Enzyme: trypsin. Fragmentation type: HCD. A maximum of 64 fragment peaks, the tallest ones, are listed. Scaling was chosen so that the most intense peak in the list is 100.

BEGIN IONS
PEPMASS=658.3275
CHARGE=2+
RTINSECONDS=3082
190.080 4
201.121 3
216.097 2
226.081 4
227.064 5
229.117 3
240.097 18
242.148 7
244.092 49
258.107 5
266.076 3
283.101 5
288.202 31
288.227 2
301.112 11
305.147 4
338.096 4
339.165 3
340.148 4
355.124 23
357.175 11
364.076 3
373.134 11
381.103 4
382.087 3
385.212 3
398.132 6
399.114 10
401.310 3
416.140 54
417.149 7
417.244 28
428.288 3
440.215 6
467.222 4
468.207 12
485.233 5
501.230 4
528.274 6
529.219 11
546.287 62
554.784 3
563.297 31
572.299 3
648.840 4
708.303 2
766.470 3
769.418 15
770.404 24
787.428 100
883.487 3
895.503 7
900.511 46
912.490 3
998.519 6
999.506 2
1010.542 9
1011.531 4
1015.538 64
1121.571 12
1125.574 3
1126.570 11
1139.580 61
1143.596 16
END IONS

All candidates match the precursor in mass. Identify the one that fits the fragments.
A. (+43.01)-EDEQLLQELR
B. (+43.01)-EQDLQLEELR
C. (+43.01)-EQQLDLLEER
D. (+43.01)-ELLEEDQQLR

Which one? B, (+43.01)-EQDLQLEELR. Number of matched b and y ions: 4 for A, 11 for B, 5 for C and 4 for D.

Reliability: confident, 99%
Peak labels: 288.202 [y2], 417.244 [y3], 546.287 [y4], 787.428 [y6], 900.511 [y7], 1015.538 [y8], 1143.596 [y9], 572.299 [y9^2], 301.112 [b2], 416.140 [b3], 529.219 [b4], 528.274 [y4-18], 769.418 [y6-18], 770.404 [y6-17], 385.212 [y6-18^2], 883.487 [y7-17], 998.519 [y8-17], 1126.570 [y9-17], 563.297 [y9-18^2], 283.101 [b2-18], 398.132 [b3-18], 399.114 [b3-17], 501.230 [a4], 201.121 [internal DL-28], 216.097 [internal QD-28], 229.117 [internal DL], 242.148 [internal LQ], 244.092 [internal QD], 357.175 [internal QDL], 485.233 [internal QDLQ]